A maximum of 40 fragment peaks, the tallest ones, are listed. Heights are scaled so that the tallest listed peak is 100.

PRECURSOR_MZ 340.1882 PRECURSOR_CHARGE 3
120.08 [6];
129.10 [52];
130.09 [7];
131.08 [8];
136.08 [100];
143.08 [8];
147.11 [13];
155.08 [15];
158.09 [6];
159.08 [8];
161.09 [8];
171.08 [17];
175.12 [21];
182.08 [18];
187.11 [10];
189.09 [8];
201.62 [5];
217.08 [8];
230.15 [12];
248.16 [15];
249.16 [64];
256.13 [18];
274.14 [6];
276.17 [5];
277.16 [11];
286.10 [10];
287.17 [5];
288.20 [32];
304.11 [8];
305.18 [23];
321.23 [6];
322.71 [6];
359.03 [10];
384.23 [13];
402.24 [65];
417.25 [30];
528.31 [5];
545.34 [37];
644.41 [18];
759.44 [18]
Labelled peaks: y1 +R at 175.12; y2 +L at 288.20; y3 +E at 417.25; y4 +K at 545.34; y5 +V at 644.41; y5²⁺ at 322.71; y6 +D at 759.44; b2 +AS at 159.08; y1-NH3 at 158.09; y4-NH3 at 528.31; a2 at 131.08; internal STD-H2O at 286.10; internal STD at 304.11
Best candidate: ASTDVKELR
Conf.: 99%
Modified residues: none
Chemical formula: C42H75N13O16
Calculated mass: 1017.5455 Da
Precursor error: -2.6 ppm
Share of listed intensity explained: 28%
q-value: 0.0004
Protein: Alpha-1,2-mannosidase family protein, putative (AFUA_1G10790, Q4WT26)
Protein positions: 240-248
Observed mass: 1017.543 Da
Order not shown by the fragments: A1-S2

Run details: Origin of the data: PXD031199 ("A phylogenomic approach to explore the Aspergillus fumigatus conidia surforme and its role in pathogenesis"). Sample details: material: conidial surface peptides (trypsin shaving); medium: potato dextrose agar. The protease here was trypsin. Acquisition instrument: Q Exactive HF.